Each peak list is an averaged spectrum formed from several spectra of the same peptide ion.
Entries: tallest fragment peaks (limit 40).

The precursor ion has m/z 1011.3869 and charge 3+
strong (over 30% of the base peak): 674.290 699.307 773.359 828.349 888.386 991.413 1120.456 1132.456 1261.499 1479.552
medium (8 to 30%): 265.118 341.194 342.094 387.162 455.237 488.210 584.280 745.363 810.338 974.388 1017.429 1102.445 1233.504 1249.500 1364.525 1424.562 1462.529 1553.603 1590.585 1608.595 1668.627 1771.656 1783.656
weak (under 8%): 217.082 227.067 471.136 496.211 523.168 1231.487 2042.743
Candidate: RDDTWVDEDEYEDDEEYEDENHGK
Probability: 0.99
Other candidates: none found
Elemental formula: C125H170N32O57; Calculated mass: 3031.1388 Da; Matched intensity: 95%; Bonds covered: 19 of 23; Protein: DNA translocase FtsK (ftsK, P46889); Position in protein: 207-230
Ion assignments: 217.08 [internal-DT], 341.19 [y(3)], 387.16 [b(3)], 455.24 [y(4)], 488.21 [b(4)], 496.21 [y(8)(2+)], 523.17 [internal-YEDD], 584.28 [y(5)], 674.29 [b(5)], 699.31 [y(6)], 745.36 [a(6)], 773.36 [b(6)], 810.34 [y(7)-H2O], 828.35 [y(7)], 888.39 [b(7)], 974.39 [y(8)-NH3], 991.41 [y(8)], 1017.43 [b(8)], 1102.45 [y(9)-H2O], 1120.46 [y(9)], 1132.46 [b(9)], 1231.49 [y(10)-H2O], 1233.50 [a(10)], 1249.50 [y(10)], 1261.50 [b(10)], 1364.53 [y(11)], 1424.56 [b(11)], 1462.53 [y(12)-NH3], 1479.55 [y(12)], 1553.60 [b(12)], 1590.59 [y(13)-H2O], 1608.60 [y(13)], 1668.63 [b(13)], 1771.66 [y(14)], 1783.66 [b(14)]

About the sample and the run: Material from Escherichia coli was analysed. Fragmentation technique: HCD.